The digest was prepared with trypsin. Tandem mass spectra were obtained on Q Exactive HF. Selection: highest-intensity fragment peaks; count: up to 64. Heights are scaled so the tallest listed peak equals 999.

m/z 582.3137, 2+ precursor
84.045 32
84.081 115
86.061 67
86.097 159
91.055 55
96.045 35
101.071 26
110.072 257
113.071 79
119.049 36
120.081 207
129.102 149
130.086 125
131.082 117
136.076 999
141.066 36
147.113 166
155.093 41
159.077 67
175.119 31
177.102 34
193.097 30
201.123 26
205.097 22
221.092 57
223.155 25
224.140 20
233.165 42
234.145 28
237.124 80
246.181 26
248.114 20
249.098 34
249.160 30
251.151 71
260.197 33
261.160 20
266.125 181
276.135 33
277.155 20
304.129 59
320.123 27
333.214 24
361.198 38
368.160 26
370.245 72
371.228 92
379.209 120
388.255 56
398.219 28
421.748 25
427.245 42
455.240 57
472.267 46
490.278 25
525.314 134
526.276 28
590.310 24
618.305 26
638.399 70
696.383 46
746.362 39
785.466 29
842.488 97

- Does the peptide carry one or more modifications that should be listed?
  No, there is none to report.

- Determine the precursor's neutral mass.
  1162.613 Da, i.e. (m/z − 1.00728) × 2.

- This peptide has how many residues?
  Its length is 10 residues.

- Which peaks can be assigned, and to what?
  147.113 → y1+
260.197 → y2+
388.255 → y3+
525.314 → y4+
638.399 → y5+
785.466 → y6+
842.488 → y7+
421.748 → y7++
159.077 → b2+
129.102 → y1-H2O+
130.086 → y1-NH3+
370.245 → y3-H2O+
371.228 → y3-NH3+
141.066 → b2-H2O+
304.129 → b3-H2O+
131.082 → a2+
177.102 → internal GF-CO
193.097 → internal YG-CO
205.097 → internal GF
221.092 → internal YG
223.155 → internal LH-CO
233.165 → internal FL-CO
251.151 → internal LH
261.160 → internal FL
266.125 → internal HQ
368.160 → internal YGF
379.209 → internal LHQ
398.219 → internal FLH
455.240 → internal GFLH
526.276 → internal FLHQ
84.045 → immonium Q-NH3
84.081 → immonium K-NH3
86.097 → immonium L/I
101.071 → immonium Q
110.072 → immonium H
120.081 → immonium F
136.076 → immonium Y

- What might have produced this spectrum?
  - GTYGFLHQIK - 99%

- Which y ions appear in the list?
  y1, y2, y3, y4, y5, y6 and y7.

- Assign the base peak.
  Identity of m/z 136.076: immonium Y - the immonium ion of tyrosine.